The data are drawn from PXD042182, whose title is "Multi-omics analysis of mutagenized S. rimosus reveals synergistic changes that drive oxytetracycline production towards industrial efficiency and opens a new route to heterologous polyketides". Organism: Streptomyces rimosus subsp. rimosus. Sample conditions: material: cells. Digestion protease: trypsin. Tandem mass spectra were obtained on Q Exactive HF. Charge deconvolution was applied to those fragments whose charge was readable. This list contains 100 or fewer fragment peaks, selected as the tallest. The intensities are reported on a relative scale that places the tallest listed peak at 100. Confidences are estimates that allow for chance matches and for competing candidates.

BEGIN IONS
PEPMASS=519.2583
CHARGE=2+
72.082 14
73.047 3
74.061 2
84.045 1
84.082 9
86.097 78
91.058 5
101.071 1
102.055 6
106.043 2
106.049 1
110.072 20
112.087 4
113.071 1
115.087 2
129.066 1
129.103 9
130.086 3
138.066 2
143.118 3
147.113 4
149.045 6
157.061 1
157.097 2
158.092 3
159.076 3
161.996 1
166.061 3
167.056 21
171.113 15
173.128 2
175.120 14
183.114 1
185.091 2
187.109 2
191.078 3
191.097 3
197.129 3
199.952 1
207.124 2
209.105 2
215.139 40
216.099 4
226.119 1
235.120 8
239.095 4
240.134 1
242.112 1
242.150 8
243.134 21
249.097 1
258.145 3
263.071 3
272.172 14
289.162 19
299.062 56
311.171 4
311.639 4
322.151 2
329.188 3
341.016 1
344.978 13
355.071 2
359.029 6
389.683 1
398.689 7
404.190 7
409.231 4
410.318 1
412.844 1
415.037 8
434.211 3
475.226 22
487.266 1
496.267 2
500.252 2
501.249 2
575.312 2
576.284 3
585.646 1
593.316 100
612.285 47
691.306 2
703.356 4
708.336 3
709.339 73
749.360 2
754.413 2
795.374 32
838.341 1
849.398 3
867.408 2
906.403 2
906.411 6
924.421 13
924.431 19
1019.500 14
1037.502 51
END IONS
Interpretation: LGASPHAN[Deamidated]GGR, confident, 99%
Modifications: deamidation on N8
Formula: C42H68N16O15
Calculated monoisotopic mass: 1036.5050 Da
Error: -2.8 ppm
Intensity explained: 40%
Protein match: Probable phosphoketolase (xfp, A0ABY3YVD1)
Residues: 358-368
Species: Streptomyces rimosus
Measured neutral mass: 1036.502 Da
Fragment assignments: 175.120 is y1; 289.162 is y3; 404.190 is y4; 475.226 is y5; 612.285 is y6; 709.339 is y7; 398.689 is y8²⁺; 867.408 is y9; 434.211 is y9²⁺; 924.431 is y10; 171.113 is b2; 242.150 is b3; 749.360 is b8; 158.092 is y1-NH3; 389.683 is y8-H2O²⁺; 849.398 is y9-H2O; 906.411 is y10-H2O; 311.171 is b4-H2O; 143.118 is a2; 216.099 is int. GAS; 322.151 is int. SPH; 86.097 is imm. L/I; 110.072 is imm. H; 112.087 is imm. R-NH3